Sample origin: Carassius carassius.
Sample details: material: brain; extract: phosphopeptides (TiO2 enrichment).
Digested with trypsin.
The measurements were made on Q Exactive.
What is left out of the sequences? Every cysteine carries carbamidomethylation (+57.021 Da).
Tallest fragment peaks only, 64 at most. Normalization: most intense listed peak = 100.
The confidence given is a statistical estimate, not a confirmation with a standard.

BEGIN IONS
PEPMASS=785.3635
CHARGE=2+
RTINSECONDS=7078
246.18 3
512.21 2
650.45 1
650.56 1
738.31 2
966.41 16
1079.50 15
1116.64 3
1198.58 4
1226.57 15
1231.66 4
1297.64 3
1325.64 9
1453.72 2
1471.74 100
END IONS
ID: (ac)-S(ph)EDRPEVELFVK
Est. probability: 99%
Also possible: nothing close
Modifications: acetylation on the N-terminus and phosphorylation on S1 | Calculated mass: 1568.7124 Da | Error: +0.1 ppm | Bond coverage: 3 of 11 | Source protein: Chloride intracellular channel protein (LOC113119120, A0A6P6RF94) | Order taken from the database: S1-E2, R4-F10, V11-K12
Peak annotations: y2+ (246.18), b4-H3PO4+ (512.21), b6-H3PO4+ (738.31), b8-H3PO4+ (966.41), b9-H3PO4+ (1079.50), y9+ (1116.64), b10-H3PO4+ (1226.57), y10+ (1231.66), b11-H3PO4+ (1325.64)